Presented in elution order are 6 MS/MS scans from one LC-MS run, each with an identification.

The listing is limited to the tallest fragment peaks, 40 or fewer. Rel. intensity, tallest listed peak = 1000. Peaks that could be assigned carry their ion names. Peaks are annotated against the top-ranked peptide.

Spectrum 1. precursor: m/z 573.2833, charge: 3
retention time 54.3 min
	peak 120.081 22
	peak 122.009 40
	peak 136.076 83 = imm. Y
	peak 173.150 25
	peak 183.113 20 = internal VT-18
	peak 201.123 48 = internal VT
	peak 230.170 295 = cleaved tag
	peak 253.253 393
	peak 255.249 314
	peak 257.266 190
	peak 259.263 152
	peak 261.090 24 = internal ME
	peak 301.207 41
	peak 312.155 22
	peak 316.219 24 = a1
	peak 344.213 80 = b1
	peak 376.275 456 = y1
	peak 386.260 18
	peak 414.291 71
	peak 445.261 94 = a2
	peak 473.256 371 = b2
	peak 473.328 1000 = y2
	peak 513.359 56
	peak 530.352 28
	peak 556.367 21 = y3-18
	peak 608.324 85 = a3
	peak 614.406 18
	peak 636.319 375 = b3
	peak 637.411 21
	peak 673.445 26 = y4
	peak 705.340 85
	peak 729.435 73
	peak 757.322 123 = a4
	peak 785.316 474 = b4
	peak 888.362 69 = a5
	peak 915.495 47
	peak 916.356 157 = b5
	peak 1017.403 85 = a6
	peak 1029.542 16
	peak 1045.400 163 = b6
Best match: [+229.1629]-NEYC[+45.9877]MEVTPK[+229.1629] (confidence 90%)
Measured neutral mass: 1716.828 Da
Probably mixed in: (+229.16)-ALVTDADNLTPK(+229.16), 3+, precursor 572.67. Ions: b2 at 414.291 | b3 at 513.359 | b4 at 614.406 | b5 at 729.435 | b7 at 915.495 | b8 at 1029.542

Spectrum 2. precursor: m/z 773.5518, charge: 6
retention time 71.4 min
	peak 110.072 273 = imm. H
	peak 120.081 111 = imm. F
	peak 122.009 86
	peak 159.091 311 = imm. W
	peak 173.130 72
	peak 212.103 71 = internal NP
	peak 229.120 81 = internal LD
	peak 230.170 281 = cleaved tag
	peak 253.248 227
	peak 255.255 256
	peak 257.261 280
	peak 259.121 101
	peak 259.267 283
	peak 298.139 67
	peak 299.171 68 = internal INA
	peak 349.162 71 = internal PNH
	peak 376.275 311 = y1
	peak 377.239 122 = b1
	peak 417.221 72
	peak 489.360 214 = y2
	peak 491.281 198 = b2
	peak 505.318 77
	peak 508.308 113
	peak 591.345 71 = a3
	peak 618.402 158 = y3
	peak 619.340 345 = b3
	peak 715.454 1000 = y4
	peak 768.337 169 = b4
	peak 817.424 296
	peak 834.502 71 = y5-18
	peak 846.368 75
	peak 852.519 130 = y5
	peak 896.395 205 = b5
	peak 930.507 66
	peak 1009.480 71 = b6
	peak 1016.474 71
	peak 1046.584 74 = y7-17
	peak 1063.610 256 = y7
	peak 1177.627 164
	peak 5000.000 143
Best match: [+229.1629]-FNQC[+45.9877]QLDSINALEPDHRVESEAGLTETWNPNHPELK[+229.1629] (confidence 90%)
Measured neutral mass: 4635.267 Da

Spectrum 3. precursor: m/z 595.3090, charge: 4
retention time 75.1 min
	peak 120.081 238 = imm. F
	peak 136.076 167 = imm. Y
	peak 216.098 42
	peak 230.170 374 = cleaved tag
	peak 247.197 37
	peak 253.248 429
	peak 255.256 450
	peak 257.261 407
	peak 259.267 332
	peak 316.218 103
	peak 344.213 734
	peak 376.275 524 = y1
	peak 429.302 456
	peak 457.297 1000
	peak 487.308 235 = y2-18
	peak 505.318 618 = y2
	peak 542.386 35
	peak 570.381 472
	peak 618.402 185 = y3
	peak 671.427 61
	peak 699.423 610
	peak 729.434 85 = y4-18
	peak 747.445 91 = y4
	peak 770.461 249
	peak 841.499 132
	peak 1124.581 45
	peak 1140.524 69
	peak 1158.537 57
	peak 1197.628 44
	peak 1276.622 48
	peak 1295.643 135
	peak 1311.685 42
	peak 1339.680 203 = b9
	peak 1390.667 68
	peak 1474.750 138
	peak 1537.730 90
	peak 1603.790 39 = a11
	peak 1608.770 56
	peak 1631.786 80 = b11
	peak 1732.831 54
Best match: [+229.1629]-VETNLRC[+45.9877]FTYEELEK[+229.1629] (confidence 90%)
Measured neutral mass: 2377.207 Da

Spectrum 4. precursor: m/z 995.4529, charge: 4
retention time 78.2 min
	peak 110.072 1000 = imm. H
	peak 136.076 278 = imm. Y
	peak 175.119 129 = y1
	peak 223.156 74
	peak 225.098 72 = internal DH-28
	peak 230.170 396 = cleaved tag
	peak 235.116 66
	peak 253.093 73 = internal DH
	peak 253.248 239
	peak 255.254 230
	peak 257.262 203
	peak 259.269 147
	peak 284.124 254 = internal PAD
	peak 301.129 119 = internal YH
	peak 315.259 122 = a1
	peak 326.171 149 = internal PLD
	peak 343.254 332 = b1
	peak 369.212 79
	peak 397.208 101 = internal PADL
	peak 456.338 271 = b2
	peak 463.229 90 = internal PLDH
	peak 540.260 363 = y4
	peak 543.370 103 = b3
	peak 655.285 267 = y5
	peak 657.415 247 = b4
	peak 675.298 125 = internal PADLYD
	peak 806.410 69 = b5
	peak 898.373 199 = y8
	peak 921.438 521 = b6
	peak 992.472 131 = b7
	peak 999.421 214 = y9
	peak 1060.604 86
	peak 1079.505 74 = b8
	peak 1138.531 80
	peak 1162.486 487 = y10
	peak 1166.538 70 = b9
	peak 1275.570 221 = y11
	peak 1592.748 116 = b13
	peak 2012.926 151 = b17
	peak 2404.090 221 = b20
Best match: [+229.1629]-IISNC[+45.9877]DASSTPLDHPADLYDYHIYTGADDMFSR (confidence 90%)
Measured neutral mass: 3977.782 Da

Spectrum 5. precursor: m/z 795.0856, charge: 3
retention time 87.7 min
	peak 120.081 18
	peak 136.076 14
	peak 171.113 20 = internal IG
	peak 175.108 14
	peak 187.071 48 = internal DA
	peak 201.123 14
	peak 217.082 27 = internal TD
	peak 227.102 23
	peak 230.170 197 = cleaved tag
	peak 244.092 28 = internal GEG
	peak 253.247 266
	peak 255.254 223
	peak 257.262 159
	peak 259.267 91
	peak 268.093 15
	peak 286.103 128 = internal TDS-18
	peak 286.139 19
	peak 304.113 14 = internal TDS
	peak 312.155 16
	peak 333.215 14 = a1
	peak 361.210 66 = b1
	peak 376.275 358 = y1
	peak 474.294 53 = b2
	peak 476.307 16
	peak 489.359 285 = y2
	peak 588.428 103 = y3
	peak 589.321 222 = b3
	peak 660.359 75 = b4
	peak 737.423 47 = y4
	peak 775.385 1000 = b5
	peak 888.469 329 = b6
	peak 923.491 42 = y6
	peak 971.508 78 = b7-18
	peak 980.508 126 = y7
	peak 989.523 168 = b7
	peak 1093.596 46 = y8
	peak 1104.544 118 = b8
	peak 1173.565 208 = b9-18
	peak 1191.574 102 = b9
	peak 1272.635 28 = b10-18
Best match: [+229.1629]-MLDADITDSVIGEGC[+45.9877]VIK[+229.1629] (confidence 90%)
Measured neutral mass: 2382.235 Da

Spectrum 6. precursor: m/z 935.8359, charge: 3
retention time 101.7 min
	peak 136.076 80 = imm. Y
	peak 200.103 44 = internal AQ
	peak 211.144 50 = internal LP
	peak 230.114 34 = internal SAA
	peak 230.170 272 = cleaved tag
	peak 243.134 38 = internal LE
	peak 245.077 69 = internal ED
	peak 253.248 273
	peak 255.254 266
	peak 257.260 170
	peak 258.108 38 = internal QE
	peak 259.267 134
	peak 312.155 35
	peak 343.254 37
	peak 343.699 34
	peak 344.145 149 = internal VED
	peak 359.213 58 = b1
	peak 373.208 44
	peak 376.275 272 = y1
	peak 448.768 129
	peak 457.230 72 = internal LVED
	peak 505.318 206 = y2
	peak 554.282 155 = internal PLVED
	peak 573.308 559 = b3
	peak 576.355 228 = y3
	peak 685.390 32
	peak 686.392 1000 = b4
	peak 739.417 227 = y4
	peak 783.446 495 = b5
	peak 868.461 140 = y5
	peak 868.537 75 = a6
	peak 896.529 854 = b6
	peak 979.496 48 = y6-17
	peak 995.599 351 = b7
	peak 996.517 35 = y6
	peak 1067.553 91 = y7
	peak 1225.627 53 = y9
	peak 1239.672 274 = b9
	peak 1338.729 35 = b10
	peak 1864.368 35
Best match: (+229.16)-EVDLPLVEDVLESAAQEYAEK(+229.16) (confidence 99%)
Theoretical neutral mass: 2804.4737 Da
Error: +4.3 ppm
Cleavages seen: 16 of 20
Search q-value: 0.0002
Measured neutral mass: 2804.486 Da

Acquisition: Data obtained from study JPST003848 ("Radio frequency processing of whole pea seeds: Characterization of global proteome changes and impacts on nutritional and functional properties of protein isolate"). The biological source of the sample is Lathyrus oleraceus subsp. oleraceus. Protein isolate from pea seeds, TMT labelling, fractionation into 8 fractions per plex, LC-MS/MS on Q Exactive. Proteolytic enzyme: trypsin. Instrument = Q Exactive.